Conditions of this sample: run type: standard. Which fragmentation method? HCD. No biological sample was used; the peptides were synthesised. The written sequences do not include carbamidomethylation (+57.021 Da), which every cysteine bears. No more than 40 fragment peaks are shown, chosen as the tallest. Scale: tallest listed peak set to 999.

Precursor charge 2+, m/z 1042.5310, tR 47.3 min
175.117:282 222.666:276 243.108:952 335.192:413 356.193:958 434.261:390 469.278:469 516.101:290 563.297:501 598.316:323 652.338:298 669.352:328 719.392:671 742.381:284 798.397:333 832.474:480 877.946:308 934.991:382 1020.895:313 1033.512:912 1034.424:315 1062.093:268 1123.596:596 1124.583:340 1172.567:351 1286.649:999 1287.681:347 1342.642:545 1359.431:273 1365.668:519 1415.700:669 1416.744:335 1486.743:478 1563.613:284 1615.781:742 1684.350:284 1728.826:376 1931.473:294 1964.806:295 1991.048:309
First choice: NQLLEAEYYQLGVEVSTK, 0.99
Mods: none | Calculated monoisotopic mass: 2083.0474 Da | Residues whose order the peaks leave open: N1-Q2, Y9-Q10, G12-V13, S16-K18
Assigned peaks: 335.192 y3; 434.261 y4; 563.297 y5; 719.392 y7; 832.474 y8; 1123.596 y10; 1286.649 y11; 1415.700 y12; 1486.743 y13; 1615.781 y14; 243.108 b2; 356.193 b3; 469.278 b4; 598.316 b5; 669.352 b6; 798.397 b7; 1365.668 b11; 652.338 b6-NH3; 1033.512 precursor-H2O^2+